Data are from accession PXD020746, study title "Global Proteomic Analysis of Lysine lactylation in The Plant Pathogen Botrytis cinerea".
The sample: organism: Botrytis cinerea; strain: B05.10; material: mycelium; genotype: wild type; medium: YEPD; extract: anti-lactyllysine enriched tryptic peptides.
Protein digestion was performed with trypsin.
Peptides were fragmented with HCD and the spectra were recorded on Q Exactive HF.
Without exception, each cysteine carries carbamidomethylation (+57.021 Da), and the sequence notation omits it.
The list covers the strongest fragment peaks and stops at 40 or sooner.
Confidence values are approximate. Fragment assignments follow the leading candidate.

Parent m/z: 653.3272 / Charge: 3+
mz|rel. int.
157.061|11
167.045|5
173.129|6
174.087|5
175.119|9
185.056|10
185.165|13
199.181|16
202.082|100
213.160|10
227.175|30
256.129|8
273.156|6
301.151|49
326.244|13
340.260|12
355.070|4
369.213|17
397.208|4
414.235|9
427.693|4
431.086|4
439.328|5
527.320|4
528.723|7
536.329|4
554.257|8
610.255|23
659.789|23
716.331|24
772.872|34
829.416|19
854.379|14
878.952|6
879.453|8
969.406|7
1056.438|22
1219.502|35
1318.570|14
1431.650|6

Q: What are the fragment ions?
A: 175.12 (y1 +R), 554.26 (y4 +SYE), 854.38 (y6 +HY), 427.69 (y6^2), 969.41 (y7 +D), 1056.44 (y8 +S), 528.72 (y8^2), 1219.50 (y9 +Y), 610.26 (y9^2), 1318.57 (y10 +V), 659.79 (y10^2), 1431.65 (y11 +L), 716.33 (y11^2), 772.87 (y12^2 +L), 829.42 (y13^2 +I), 878.95 (y14^2 +V), 202.08 (b2 +SN), 301.15 (b3 +V), 414.24 (b4 +I), 527.32 (b5 +L), 185.06 (b2-NH3), 397.21 (b4-NH3), 174.09 (a2), 273.16 (a3), 185.17 (VI-CO internal), 199.18 (IL-CO internal), 213.16 (VI internal), 227.18 (IL internal), 326.24 (VIL internal), 340.26 (ILL internal), 439.33 (VILL internal), 879.45 (y14^2+i)

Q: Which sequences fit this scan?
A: SNVILLVYSDHYSYER
Assignment confidence: 0.99

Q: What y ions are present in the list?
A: y1, y4, y6, y7, y8, y9, y10, y11, y12, y13 and y14.